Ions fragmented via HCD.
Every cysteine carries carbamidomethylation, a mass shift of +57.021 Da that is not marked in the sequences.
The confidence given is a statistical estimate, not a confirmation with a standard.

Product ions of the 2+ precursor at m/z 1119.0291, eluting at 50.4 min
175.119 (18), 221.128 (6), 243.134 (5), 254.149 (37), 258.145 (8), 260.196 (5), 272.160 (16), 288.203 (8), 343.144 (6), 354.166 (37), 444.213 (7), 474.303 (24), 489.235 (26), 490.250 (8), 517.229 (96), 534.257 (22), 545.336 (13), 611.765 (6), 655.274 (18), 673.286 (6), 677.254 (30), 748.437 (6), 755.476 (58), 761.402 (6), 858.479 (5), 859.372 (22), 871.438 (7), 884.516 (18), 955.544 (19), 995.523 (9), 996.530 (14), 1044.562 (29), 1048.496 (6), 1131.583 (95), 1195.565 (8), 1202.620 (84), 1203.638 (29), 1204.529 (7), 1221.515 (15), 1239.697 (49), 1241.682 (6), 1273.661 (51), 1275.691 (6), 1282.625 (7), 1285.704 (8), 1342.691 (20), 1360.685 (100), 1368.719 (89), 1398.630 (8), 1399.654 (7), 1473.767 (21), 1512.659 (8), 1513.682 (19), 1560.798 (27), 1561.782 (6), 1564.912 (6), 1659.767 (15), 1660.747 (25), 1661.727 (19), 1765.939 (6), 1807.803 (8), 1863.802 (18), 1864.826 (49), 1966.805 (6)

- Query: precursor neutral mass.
  It comes to 2236.044 Da, via (m/z − 1.00728) × 2.

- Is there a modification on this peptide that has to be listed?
  Yes, the peptide carries cyclisation to pyroglutamate on the N-terminus.

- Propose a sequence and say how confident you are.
  [-17.0265]-QLEYCSLSAASCEPLASVLR - very strong

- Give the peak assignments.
  - y1, 175.119
- y2, 288.203
- y4, 474.303
- y5, 545.336
- y7, 755.476
- y8, 884.516
- y9, 1044.562
- y10, 1131.583
- y11, 1202.620
- y12, 1273.661
- y13, 1360.685
- y14, 1473.767
- y15, 1560.798
- b3, 354.166
- b4, 517.229
- b5, 677.254
- y13-H2O, 1342.691
- b7-H2O, 859.372
- a4, 489.235
- int(LE), 243.134
- int(LSA-H2O), 254.149
- int(ASV), 258.145
- int(LSA), 272.160

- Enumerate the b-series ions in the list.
  b3, b4 and b5.

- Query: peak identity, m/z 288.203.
  The ion y2 accounts for m/z 288.203: the last 2 residues (LR), charge 1+.